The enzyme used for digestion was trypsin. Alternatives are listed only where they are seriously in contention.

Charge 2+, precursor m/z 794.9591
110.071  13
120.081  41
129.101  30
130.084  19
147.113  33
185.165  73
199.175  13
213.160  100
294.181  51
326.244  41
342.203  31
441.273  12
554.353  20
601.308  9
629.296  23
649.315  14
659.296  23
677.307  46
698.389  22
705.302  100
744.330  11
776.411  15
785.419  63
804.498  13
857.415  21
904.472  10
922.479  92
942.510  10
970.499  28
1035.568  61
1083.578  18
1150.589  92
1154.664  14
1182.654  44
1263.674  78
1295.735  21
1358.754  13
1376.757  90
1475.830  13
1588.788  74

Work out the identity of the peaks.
{"110.071": "imm H", "120.081": "imm F", "129.101": "y_1-H2O", "130.084": "y_1-NH3", "147.113": "y_1", "185.165": "a_2", "213.160": "b_2", "294.181": "y_2", "326.244": "b_3", "342.203": "internal-LLD", "441.273": "internal-VLLD", "554.353": "b_5", "698.389": "y_6", "785.419": "y_7", "804.498": "b_7", "904.472": "y_8-H2O", "922.479": "y_8", "1150.589": "y_10", "1154.664": "a_11", "1182.654": "b_11", "1263.674": "y_11", "1295.735": "b_12", "1358.754": "y_12-H2O", "1376.757": "y_12", "1475.830": "y_13"}

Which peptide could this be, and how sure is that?
LVLLDLHSSGFIFK
Assignment confidence: confident, 99%
Next best: none

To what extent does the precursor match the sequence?
The calculated m/z equals 794.9585; accordingly, the error equals +0.7 ppm.

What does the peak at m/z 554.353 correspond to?
The peak at m/z 554.353 comes from b_5, that is, the first 5 residues (LVLLD), charge 1+.